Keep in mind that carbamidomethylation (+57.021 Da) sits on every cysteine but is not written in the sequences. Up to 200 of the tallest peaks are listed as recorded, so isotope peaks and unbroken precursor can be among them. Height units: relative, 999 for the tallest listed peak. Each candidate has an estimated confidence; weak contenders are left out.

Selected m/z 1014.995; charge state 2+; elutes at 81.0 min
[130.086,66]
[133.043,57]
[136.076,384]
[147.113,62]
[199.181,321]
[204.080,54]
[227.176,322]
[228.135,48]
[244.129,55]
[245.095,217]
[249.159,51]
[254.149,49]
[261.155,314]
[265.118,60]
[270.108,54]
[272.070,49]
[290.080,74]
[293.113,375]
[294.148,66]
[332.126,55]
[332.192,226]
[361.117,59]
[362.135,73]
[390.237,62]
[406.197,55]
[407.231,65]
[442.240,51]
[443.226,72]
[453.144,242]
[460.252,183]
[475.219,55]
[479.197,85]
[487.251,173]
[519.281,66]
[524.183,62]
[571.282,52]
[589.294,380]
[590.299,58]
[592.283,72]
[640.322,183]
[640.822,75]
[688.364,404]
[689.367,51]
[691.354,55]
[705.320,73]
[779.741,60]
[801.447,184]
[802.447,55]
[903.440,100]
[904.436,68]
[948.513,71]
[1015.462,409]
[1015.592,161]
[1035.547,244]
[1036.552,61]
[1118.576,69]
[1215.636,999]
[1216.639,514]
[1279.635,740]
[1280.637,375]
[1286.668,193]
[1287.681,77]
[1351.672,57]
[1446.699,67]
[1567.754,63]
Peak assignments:
  147.11 y1 +K
  261.16 y3 +GG
  332.19 y4 +A
  460.25 y5 +Q
  589.29 y6 +E
  688.36 y7 +V
  801.45 y8 +I
  948.51 y9 +F
  1035.55 y10 +S
  1279.64 y12 +PM(ox)
  640.32 y12(2+)
  227.18 b2 +LL
  390.24 b3 +Y
  519.28 b4 +E
  130.09 y1-NH3
  244.13 y3-NH3
  443.23 y5-NH3
  571.28 y6-H2O
  1215.64 y12-CH4SO
  1286.67 y13-CH4SO
  1446.70 y14-CH4SO
  199.18 a2
  245.10 int. PM(ox)
  265.12 int. YE-CO
  272.07 int. EC-H2O
  290.08 int. EC
  293.11 int. YE
  332.13 int. PM(ox)S
  361.12 int. ECA
  406.20 int. LYE
  453.14 int. YEC
  479.20 int. PM(ox)SF
  524.18 int. YECA
  592.28 int. PM(ox)SFI
  133.04 imm. C(cam)
  136.08 imm. Y
  590.30 y6 13C
  640.82 y12(2+) 13C
  689.37 y7 13C
  802.45 y8 13C
  1036.55 y10 13C
  1216.64 y12-CH4SO 13C
  1280.64 y12 13C
  1287.68 y13-CH4SO 13C
What it could be: {"LLYECAPM(ox)SFIVEQAGGK": "confident"}
Elemental formula: C90H141N21O28S2; Explained intensity: 82%; Bonds covered: 13 of 17; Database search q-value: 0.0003; Precursor neutral mass: 2027.975 Da; Order not shown by the fragments: C5-A6, P7-M8

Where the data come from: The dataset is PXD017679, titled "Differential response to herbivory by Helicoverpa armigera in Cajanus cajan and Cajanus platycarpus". The biological material was derived from Cajanus cajan. The sample: material: leaf. Proteins were subjected to digestion with trypsin. Recorded on Q Exactive HF.